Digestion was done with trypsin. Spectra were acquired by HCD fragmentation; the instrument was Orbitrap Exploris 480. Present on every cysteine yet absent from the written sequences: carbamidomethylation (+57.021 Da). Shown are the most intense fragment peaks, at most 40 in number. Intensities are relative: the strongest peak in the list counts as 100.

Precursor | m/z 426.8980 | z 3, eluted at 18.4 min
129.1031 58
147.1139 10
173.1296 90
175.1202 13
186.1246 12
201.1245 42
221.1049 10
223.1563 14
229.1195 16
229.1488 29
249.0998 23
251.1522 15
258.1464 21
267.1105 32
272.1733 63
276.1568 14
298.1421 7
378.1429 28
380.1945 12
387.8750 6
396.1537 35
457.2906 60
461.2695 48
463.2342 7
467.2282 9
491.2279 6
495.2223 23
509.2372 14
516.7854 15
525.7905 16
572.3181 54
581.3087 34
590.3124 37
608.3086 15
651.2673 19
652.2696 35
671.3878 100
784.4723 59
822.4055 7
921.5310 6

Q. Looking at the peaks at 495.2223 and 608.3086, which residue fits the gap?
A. The distance between the peaks is 113.0863, which fits the residue mass of leucine or isoleucine (L/I), 113.0841.

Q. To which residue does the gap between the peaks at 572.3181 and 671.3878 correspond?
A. The gap amounts to 99.0697; the matching residue is valine (V) at residue mass 99.0684.

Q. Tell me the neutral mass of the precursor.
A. The m/z less the proton mass (1.00728), all multiplied by 3, is 1277.672 Da.

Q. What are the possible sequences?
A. VEEHIVDGKPR (confidence 0.99)

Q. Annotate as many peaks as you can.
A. y1 = 175.12, y2 = 272.17, y4 = 457.29, y4++ = 229.15, y5 = 572.32, y6 = 671.39, y7 = 784.47, y8 = 921.53, y8++ = 461.27, y9++ = 525.79, y10++ = 590.31, b2 = 229.12, b4 = 495.22, b5 = 608.31, b7 = 822.41, y9-H2O++ = 516.79, y10-H2O++ = 581.31, a2 = 201.12, a4 = 467.23, internal GK = 186.12, internal HI-CO = 223.16, internal EH-H2O = 249.10, internal HI = 251.15, internal EH = 267.11, internal EEH-H2O = 378.14, internal EHI = 380.19, internal EEH = 396.15, internal EEHI = 509.24